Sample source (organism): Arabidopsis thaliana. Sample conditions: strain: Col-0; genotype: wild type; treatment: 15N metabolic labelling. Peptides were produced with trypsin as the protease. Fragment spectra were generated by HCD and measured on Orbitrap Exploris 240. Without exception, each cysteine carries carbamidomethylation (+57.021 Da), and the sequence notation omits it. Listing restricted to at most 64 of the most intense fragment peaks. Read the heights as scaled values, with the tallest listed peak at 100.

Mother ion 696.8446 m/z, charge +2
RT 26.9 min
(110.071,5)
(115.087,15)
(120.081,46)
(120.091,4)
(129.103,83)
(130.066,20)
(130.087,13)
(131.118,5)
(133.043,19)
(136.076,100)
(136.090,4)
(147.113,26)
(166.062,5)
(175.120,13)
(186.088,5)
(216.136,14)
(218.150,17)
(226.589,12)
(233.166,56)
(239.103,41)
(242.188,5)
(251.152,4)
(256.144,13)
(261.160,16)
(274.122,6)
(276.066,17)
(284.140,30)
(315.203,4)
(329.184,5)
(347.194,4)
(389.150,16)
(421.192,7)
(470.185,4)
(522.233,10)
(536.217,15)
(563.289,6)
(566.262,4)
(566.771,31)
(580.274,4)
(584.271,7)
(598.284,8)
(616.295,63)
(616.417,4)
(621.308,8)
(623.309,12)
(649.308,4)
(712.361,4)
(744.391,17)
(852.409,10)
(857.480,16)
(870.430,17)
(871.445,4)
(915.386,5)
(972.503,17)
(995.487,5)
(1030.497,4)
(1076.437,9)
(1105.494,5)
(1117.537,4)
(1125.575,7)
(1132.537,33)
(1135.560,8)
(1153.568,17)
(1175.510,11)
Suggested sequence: FLCDLKPGDEAK
Probability correct: 99%
Next best: -
Modifications: only the fixed ones | Molecular formula: C61H97N15O20S | Mass error: -0.6 ppm | Cleavages seen: 9 of 11
Matched peaks: 129.103 y1-H2O, 616.295 y6, 233.166 a2, 120.081 imm(F), 1132.537 y10, 566.771 y10^2+, 147.113 y1, 133.043 imm(C(cam)), 276.066 int. CD, 972.503 y9, 218.150 y2, 744.391 y7, 261.160 b2, 389.150 int. LCD, 857.480 y8, 536.217 b4, 130.087 y1-NH3, 623.309 y11^2+, 598.284 y6-H2O, 621.308 a5, 421.192 b3, 274.122 int. LC, 329.184 y3-H2O, 242.188 int. LK, 347.194 y3, 649.308 b5